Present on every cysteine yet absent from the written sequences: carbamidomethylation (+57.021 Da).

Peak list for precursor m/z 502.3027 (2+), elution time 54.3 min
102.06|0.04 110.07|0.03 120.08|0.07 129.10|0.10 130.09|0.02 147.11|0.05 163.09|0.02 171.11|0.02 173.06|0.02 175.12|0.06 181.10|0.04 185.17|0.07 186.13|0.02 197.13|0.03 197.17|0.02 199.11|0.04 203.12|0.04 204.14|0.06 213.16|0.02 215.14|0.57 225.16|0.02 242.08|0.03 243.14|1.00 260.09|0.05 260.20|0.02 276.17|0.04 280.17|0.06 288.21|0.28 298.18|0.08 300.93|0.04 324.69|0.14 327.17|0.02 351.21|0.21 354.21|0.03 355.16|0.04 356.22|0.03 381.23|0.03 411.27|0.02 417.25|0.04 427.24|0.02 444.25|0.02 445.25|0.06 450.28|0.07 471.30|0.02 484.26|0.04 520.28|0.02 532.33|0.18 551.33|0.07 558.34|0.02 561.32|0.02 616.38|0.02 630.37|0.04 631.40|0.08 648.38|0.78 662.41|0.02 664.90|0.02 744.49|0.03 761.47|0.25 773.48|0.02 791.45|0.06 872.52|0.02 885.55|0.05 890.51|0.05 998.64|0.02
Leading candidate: LEIPTVFGK, confident, 99%
Modifications: none
Formula: C48H78N10O13
Intensity explained: 71%
Bond coverage: 8 of 8
Neutral mass: 1002.591 Da
Order taken from the database: none
Annotated peaks: 147.11 is y1 | 204.14 is y2 | 351.21 is y3 | 450.28 is y4 | 551.33 is y5 | 648.38 is y6 | 324.69 is y6++ | 761.47 is y7 | 381.23 is y7++ | 890.51 is y8 | 243.14 is b2 | 356.22 is b3 | 129.10 is y1-H2O | 130.09 is y1-NH3 | 186.13 is y2-H2O | 630.37 is y6-H2O | 215.14 is a2 | 171.11 is int PT-CO | 181.10 is int PT-H2O | 199.11 is int PT | 280.17 is int PTV-H2O | 298.18 is int PTV | 445.25 is int PTVF | 102.06 is imm(E) | 120.08 is imm(F)
Likely also present: DGSIVPIFR, 2+, precursor 502.29. Ions: 173.06 is b2 | 175.12 is y1 | 260.09 is b3 | 532.33 is y4 | 631.40 is y5 | 744.49 is y6

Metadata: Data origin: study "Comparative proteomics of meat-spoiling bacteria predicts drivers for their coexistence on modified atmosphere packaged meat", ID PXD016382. Experimental condition: material: bacterial cells; medium: meat simulation medium; time: exponential growth phase. Digestion of the proteins employed trypsin. Instrument: Q Exactive HF-X, HCD.